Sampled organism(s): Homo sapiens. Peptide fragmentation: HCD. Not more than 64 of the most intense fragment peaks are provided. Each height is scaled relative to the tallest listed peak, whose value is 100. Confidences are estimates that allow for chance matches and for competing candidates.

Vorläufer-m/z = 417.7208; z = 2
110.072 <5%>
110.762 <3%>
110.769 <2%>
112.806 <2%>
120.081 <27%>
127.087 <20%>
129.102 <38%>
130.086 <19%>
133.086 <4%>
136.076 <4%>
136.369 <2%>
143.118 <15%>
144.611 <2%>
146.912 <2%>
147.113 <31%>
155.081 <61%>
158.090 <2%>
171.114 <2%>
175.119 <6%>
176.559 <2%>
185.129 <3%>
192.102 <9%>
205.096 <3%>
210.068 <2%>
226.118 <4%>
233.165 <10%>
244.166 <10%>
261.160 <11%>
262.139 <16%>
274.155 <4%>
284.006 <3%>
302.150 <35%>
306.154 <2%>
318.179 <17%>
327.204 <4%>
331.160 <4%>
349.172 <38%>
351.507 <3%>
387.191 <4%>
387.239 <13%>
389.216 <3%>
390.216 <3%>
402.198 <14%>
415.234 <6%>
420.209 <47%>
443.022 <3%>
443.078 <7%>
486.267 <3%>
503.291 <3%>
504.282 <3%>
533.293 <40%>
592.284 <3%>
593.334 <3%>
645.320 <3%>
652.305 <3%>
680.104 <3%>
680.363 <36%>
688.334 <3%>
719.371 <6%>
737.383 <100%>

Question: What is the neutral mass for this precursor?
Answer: The calculation (m/z − 1.00728) × 2 returns 833.427 Da.

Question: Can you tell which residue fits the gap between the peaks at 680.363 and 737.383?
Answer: The match is glycine (G): gap 57.020, residue mass 57.021.

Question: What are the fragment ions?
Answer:
ion	m/z
y7	737.38
b2	155.08
y4	420.21
y5	533.29
y3	349.17
y1-H2O	129.10
y6	680.36
b3	302.15
y1	147.11
immonium F	120.08
a2	127.09
y1-NH3	130.09
internal GFL	318.18
y2	262.14
y4-H2O	402.20
a4	387.24
internal FL	261.16
internal FL-CO	233.17
y7-H2O	719.37
b4	415.23
a3	274.16
y3-H2O	331.16
internal GF	205.10
b7	688.33
internal LA	185.13
b5	486.27
internal GFLA	389.22

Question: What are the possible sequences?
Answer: PGFLASDK (confidence 0.99)

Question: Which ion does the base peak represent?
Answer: The peak at m/z 737.383 is the ion y7, which here means the last 7 residues (GFLASDK), charge 1+.